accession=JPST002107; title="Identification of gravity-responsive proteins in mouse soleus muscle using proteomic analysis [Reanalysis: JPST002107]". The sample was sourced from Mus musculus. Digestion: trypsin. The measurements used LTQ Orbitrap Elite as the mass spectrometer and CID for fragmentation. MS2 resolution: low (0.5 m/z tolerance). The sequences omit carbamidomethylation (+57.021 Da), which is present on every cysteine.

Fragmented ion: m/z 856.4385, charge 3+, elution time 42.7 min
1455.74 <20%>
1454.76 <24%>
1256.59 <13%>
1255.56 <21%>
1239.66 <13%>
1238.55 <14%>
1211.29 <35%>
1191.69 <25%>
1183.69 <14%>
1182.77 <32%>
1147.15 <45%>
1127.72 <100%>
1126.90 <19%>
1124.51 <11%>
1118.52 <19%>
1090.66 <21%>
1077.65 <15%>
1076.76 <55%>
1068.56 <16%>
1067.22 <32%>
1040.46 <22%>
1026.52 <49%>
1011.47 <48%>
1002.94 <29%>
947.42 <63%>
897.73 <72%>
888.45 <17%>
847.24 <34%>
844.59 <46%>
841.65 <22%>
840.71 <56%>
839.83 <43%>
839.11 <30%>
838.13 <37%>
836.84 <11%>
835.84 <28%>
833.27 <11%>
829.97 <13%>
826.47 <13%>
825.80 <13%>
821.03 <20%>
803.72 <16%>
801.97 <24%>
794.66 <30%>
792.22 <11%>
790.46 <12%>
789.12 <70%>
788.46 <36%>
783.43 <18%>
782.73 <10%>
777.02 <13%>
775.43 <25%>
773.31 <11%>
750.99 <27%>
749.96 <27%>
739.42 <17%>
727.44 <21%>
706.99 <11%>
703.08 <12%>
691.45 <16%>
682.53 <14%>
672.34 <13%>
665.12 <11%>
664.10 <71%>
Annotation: 672.34 -> y11^2 | 840.71 -> y14^2 +EHA | 897.73 -> y15^2 +D | 947.42 -> y16^2 +V | 1011.47 -> y17^2 +Q | 1127.72 -> y19^2 +TM | 1191.69 -> y20^2 +Q | 1255.56 -> y21^2 +K | 773.31 -> b7 | 888.45 -> b8 +D | 691.45 -> b12^2 | 1026.52 -> b18^2 | 1090.66 -> b19^2 +Q | 1147.15 -> b20^2 +L | 1211.29 -> b21^2 +Q | 682.53 -> b12-H2O^2
Proposed peptide: GKQTMQVDEHARPQ[+0.9840]TTLEQLQK (confidence 60%); else GKQTMQVDEHARPQTTLEQ[+0.9840]LQK (confidence 10%); else GKQTMQ[+0.9840]VDEHARPQTTLEQLQK (confidence 5%)
Observed mass: 2566.294 Da